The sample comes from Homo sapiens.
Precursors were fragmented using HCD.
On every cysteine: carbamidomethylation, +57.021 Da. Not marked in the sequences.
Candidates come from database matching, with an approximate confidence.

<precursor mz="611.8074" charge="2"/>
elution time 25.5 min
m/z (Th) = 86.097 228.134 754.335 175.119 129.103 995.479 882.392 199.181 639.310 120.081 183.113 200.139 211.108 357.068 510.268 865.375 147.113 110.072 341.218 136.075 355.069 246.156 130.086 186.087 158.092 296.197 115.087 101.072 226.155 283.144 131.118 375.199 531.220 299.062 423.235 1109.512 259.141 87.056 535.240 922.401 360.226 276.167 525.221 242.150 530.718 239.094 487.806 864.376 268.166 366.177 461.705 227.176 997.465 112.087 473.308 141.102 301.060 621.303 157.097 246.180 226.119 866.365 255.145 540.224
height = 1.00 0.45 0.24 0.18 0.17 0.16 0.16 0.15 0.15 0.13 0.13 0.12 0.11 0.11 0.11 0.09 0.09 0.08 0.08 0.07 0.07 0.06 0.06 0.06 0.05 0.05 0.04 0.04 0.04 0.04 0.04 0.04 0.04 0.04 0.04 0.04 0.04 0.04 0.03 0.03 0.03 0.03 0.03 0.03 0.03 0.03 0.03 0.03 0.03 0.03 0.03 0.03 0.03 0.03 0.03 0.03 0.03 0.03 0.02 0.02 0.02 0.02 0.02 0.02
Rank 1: LNLQDESFTR, very high
Modified residues: none
Chemical formula: C52H83N15O19
Precursor error: +1.0 ppm
Explained intensity: 62%
Backbone bonds with an ion: 8 of 9
Source protein: Prohibitin-2 (PHB2, Q99623)
Position in protein: 280-289
Protein's organism: Homo sapiens
Observed mass: 1221.600 Da
Order taken from the database: L1-N2
Identified fragments:
| m/z | ion |
|---|---|
| 86.097 | Imm-L/I |
| 228.134 | b2 |
| 754.335 | y6 |
| 175.119 | y1 |
| 995.479 | y8 |
| 882.392 | y7 |
| 639.310 | y5 |
| 120.081 | Imm-F |
| 200.139 | a2 |
| 211.108 | b2-NH3 |
| 510.268 | y4 |
| 865.375 | y7-NH3 |
| 341.218 | b3 |
| 158.092 | y1-NH3 |
| 101.072 | Imm-Q |
| 423.235 | y3 |
| 259.141 | y2-NH3 |
| 87.056 | Imm-N |
| 276.167 | y2 |
| 242.150 | int. LQ |
| 112.087 | Imm-R-NH3 |
| 621.303 | y5-H2O |